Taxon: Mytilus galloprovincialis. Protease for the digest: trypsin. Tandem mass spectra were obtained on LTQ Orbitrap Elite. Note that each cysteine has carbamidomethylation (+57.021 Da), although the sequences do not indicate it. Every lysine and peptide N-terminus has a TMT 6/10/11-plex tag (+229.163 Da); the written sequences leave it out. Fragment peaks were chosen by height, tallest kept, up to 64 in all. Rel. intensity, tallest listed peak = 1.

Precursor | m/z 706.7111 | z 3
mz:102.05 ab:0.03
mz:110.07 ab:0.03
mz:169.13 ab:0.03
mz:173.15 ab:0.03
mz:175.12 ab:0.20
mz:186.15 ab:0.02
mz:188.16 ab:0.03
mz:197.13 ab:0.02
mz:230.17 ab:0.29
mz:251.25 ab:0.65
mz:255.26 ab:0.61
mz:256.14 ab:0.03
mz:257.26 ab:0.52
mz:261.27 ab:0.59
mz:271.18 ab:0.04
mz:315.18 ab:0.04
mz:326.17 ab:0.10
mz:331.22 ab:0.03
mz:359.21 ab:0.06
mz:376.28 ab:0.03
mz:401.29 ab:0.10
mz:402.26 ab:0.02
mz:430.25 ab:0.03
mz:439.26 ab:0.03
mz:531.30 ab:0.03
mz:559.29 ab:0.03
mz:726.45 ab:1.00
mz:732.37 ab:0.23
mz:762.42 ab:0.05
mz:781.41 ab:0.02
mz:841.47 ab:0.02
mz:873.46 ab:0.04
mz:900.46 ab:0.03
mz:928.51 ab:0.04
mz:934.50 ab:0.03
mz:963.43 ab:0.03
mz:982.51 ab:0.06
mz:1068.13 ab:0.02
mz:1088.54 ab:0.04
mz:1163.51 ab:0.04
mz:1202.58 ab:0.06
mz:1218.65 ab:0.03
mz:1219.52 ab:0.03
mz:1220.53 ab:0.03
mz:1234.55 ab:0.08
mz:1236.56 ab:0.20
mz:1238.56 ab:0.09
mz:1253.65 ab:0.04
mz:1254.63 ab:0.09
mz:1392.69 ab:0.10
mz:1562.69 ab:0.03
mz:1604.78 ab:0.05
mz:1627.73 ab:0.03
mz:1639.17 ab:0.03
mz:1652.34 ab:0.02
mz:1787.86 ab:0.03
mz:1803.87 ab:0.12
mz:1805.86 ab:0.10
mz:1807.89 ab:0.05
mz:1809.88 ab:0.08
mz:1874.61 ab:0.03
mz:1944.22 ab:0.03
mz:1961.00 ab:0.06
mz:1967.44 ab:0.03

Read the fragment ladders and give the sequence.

Precursor record: m/z 706.7111 | charge 3+ | neutral mass 2117.111 Da.

y series, reading in from the C-terminus, initial value water plus a proton (19.018):
y1 175.12: +156.10 = R
y3 401.29: +226.17 = perhaps L/I + L/I
y? 726.45: +325.16 = residues not identified by this step
y? 841.47: +115.02 = D
y? 928.51: +87.04 = S
y? 1088.54: +160.03 = C(+57.02)
y? 1202.58: +114.04 = N
Beyond the last y ion, up to the whole peptide (MH+): 915.54 = residues not identified by this step

b series | from N-terminus | start H+ (1.007):
b1 359.21: +358.20 = E with the terminal +229.16
b2 430.25: +71.04 = A
b3 559.29: +129.04 = E
b? 1392.69: +833.40 = residues not identified by this step

b 559.29 plus y 1202.58 differs from the neutral mass plus two protons by 357.26 = K(+229.16)

Combined: EAEKNCSD<gap 325.16><gap 226.17>R. These steps give only the mass of each gap.

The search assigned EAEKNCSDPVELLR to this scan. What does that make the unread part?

325.16 Da is PVE, whose residues add up to 325.164.
226.17 Da is LL, whose residues add up to 226.168.
The peptide's calculated mass is 2117.119 Da.

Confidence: 99%
Annotated peaks:
mz,ion
175.12,y_1
401.29,y_3
726.45,y_6
841.47,y_7
928.51,y_8
1088.54,y_9
1202.58,y_10
359.21,b_1
430.25,b_2
559.29,b_3
1392.69,b_8
271.18,y_2-17
331.22,a_1
402.26,a_2
531.30,a_3
326.17,internal-PVE
439.26,internal-PVEL
102.05,imm E
230.17,intact tag